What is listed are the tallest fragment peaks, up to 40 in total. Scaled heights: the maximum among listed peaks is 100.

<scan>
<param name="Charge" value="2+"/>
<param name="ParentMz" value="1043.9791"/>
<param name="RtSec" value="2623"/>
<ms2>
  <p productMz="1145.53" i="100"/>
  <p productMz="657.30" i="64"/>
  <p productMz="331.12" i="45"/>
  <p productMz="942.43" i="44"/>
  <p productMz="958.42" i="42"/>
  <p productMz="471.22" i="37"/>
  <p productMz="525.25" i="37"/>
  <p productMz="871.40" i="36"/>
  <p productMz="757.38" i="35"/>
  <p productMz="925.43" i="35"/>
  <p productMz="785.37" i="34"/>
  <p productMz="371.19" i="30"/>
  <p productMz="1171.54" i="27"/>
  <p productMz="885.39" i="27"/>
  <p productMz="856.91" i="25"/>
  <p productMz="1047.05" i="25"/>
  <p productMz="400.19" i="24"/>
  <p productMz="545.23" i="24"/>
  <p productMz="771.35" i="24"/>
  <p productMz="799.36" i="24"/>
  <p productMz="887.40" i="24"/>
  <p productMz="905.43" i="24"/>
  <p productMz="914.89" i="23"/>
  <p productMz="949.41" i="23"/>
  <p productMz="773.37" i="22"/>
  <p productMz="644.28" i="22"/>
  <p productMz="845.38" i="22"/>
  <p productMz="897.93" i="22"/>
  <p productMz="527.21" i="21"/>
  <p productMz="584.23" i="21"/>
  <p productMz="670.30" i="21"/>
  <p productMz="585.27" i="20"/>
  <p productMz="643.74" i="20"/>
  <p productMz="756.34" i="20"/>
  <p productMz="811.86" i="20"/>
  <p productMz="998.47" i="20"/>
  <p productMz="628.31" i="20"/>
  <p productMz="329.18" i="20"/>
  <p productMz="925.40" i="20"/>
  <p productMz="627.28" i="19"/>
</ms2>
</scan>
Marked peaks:
949.41	y(9)
1145.53	y(11)
400.19	b(4)
471.22	b(5)
657.30	b(6)
871.40	b(8)
942.43	b(9)
925.40	b(9)-NH3
371.19	AADI internal
Suggested sequence: DINGAWVDAPVSDQTAADIE (prob. 90%)
Modifications: none
Molecular formula: C89H135N23O35
Theoretical neutral mass: 2085.9491 Da
Precursor error: -2.6 ppm
Bonds covered: 6 of 19
Source protein: DUF3576 domain-containing protein (CCNA_03864, A0A0H3CEJ8)
Position in protein: 139-158
Organism: Caulobacter vibrioides
Neutral mass: 2085.944 Da

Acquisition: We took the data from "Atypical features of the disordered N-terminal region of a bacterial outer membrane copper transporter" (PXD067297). Sample origin: Caulobacter vibrioides NA1000. Cleaved with trypsin. Instrument: timsTOF Pro.